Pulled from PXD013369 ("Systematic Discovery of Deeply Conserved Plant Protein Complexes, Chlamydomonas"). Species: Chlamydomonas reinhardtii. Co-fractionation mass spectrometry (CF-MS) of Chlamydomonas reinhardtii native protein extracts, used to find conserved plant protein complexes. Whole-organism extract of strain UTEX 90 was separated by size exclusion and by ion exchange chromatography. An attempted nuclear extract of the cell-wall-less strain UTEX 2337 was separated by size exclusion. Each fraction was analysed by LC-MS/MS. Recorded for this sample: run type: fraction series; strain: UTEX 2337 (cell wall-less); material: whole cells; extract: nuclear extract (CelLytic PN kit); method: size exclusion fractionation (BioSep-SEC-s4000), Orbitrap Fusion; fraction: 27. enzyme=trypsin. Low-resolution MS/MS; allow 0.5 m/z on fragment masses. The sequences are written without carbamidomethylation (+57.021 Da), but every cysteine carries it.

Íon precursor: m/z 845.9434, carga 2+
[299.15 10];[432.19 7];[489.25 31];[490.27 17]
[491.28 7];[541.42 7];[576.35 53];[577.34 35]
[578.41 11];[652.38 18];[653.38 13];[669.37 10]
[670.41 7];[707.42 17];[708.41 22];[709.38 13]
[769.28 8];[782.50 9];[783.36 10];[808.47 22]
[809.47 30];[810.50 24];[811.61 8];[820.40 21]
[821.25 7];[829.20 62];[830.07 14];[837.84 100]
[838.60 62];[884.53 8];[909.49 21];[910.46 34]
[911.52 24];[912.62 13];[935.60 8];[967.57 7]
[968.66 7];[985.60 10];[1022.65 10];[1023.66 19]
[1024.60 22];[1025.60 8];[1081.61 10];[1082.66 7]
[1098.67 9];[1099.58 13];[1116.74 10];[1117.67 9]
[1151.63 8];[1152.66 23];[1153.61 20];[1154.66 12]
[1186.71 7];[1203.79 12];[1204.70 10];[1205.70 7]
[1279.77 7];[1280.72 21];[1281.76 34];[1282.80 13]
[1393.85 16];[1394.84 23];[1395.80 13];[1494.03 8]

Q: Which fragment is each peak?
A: 432.19 y4; 489.25 y5 +G; 576.35 y6 +S; 707.42 y7 +M; 808.47 y8 +T; 909.49 y9 +T; 1022.65 y10 +L; 1151.63 y11 +E; 1279.77 y12 +Q; 299.15 b3 +QAV; 669.37 b6 +IQE; 782.50 b7 +L; 652.38 b6-NH3; 967.57 b9-NH3; 1098.67 b10-NH3; 837.84 prec-NH3++

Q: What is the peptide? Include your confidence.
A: QAVIQELTTMSGGTVR
Chance of being right: 99%

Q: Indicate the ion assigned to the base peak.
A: m/z 837.84 is assigned as prec-NH3++, that is, the whole peptide after loss of ammonia.